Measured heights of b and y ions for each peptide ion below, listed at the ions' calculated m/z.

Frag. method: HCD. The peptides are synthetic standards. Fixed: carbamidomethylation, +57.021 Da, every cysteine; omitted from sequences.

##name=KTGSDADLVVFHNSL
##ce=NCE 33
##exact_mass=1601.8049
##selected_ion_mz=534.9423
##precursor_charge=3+
M/Z	RelativeIntensity	assignment
986.515	2	b10
887.447	16	b9
815.441	15	y7
788.378	72	b8
736.362	4	b14++
716.373	55	y6
692.846	3	b13++
675.294	100	b7
635.825	2	b12++
617.304	40	y5
560.267	15	b6
489.230	15	b5
470.236	46	y4
408.224	3	y7++
394.693	3	b8++
374.203	2	b4
358.690	11	y6++
338.151	5	b7++
333.177	4	y3
287.171	1	b3
280.637	2	b6++
230.150	3	b2
219.134	4	y2
132.102	34	y1
110.071	30	immonium H

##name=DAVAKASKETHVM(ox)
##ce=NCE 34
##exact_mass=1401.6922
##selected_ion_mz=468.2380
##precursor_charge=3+
M/Z	RelativeIntensity	assignment
1046.530	4	y9
918.435	35	y8
847.398	21	y7
760.366	7	y6
644.340	7	y12++
632.271	18	y5
619.330	4	b12++
608.821	68	y11++
569.796	10	b11++
559.287	100	y10++
556.309	7	b6
523.769	35	y9++
503.228	14	y4
459.721	14	y8++
424.203	4	y7++
402.181	8	y3
357.177	6	b4
286.140	18	b3
265.122	29	y2
187.071	56	b2
166.053	49	y1

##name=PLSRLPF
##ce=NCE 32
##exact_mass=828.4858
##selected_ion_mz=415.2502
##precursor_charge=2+
M/Z	RelativeIntensity	assignment
732.440	100	y6
619.356	97	y5
567.361	8	b5
532.324	3	y4
454.277	11	b4
376.223	2	y3
332.711	2	b6++
284.184	3	b5++
263.139	26	y2
227.642	4	b4++
211.144	8	b2

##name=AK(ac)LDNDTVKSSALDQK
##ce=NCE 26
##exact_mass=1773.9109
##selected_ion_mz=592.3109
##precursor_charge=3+
M/Z	RelativeIntensity	assignment
876.479	4	y8
852.444	2	y15++
767.391	100	y14++
750.881	2	b14++
748.384	6	y7
710.849	27	y13++
699.331	1	b6
661.352	2	y6
653.336	7	y12++
596.314	1	y11++
584.304	4	b5
574.320	2	y5
538.801	3	y10++
503.282	1	y4
470.261	1	b4
438.743	2	y8++
390.198	2	y3
355.234	5	b3
275.171	11	y2
242.150	36	b2
147.113	3	y1

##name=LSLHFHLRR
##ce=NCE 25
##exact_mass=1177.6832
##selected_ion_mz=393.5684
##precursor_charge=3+
M/Z	RelativeIntensity	assignment
533.307	100	y8++
489.791	39	y7++
433.249	29	y6++
424.742	3	b7++
364.719	11	y5++
291.185	1	y4++
201.123	6	b2
175.119	5	y1

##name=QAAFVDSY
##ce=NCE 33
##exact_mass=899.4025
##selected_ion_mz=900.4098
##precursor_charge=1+
M/Z	RelativeIntensity	assignment
719.336	4	b7
701.314	4	y6
632.304	3	b6
630.277	4	y5
517.277	6	b5
483.209	3	y4
418.208	39	b4
384.140	8	y3
271.140	100	b3
269.113	16	y2
200.103	65	b2
182.081	8	y1

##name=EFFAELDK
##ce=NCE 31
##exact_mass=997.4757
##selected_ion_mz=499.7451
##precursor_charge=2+
M/Z	RelativeIntensity	assignment
869.440	4	y7
722.372	72	y6
575.304	100	y5
504.266	49	y4
375.224	40	y3
361.690	11	y6++
277.118	10	b2
262.140	40	y2
147.113	16	y1

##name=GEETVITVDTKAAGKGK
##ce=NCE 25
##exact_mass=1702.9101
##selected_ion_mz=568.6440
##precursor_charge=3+
M/Z	RelativeIntensity	assignment
1075.611	2	y11
974.563	1	y10
875.495	2	y9
759.430	53	y15++
694.909	45	y14++
644.385	35	y13++
629.314	2	b6
594.851	100	y12++
538.309	43	y11++
531.325	4	y6
516.230	8	b5
487.785	9	y10++
460.288	2	y5
438.251	4	y9++
417.162	9	b4
389.251	2	y4
380.737	7	y8++
316.114	11	b3
204.134	3	y2
187.071	46	b2
147.113	1	y1

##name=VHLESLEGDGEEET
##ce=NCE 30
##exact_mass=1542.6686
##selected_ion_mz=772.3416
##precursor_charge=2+
M/Z	RelativeIntensity	assignment
1424.618	11	b13
1295.575	67	b12
1166.532	86	b11
1037.490	47	b10
980.468	62	b9
865.441	24	b8
808.420	100	b7
736.263	11	y7
679.377	58	b6
648.291	5	b12++
583.770	13	b11++
566.293	37	b5
519.249	11	b10++
490.738	5	b9++
479.261	47	b4
404.714	5	b7++
378.151	9	y3
350.219	47	b3
249.108	28	y2
237.135	66	b2
120.066	50	y1

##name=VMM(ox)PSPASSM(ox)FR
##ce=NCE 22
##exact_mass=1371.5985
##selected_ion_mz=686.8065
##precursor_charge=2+
M/Z	RelativeIntensity	assignment
1142.497	5	y10
995.461	100	y9
898.409	2	y8
811.377	16	y7
730.326	1	b7
643.287	2	y5
637.272	8	y11++
571.752	63	y10++
562.236	4	b5
556.255	2	y4
498.234	5	y9++
406.192	1	y7++
378.152	40	b3
231.116	6	b2

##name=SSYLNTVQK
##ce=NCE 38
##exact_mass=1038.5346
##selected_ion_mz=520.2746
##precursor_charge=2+
M/Z	RelativeIntensity	assignment
952.510	5	y8
865.478	26	y7
702.414	97	y6
589.330	100	y5
475.287	40	y4
374.240	40	y3
338.135	12	b3
275.171	77	y2
175.071	46	b2
147.113	32	y1

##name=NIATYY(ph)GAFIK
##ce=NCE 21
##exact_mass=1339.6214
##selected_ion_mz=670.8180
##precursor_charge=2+
M/Z	RelativeIntensity	assignment
1194.523	3	b10
1113.502	100	y9
1042.464	55	y8
941.417	21	y7
778.354	11	y6
613.797	5	y10++
557.254	10	y9++
535.324	4	y5
521.736	1	y8++
407.265	3	y3
400.219	8	b4
299.171	26	b3
260.197	2	y2
228.134	62	b2
147.113	4	y1

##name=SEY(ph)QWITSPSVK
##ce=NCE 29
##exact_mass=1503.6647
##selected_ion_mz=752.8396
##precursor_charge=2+
M/Z	RelativeIntensity	assignment
1288.597	31	y10
1045.568	22	y9
988.381	3	b7
917.509	74	y8
887.333	10	b6
774.249	36	b5
731.430	77	y7
618.346	100	y6
588.170	32	b4
517.298	39	y5
460.112	29	b3
430.266	50	y4
246.181	2	y2
217.082	23	b2
147.113	14	y1

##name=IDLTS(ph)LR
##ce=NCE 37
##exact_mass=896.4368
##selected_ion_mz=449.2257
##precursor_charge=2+
M/Z	RelativeIntensity	assignment
784.360	9	y6
556.249	4	y4
455.201	5	y3
288.203	71	y2
229.118	81	b2
175.119	100	y1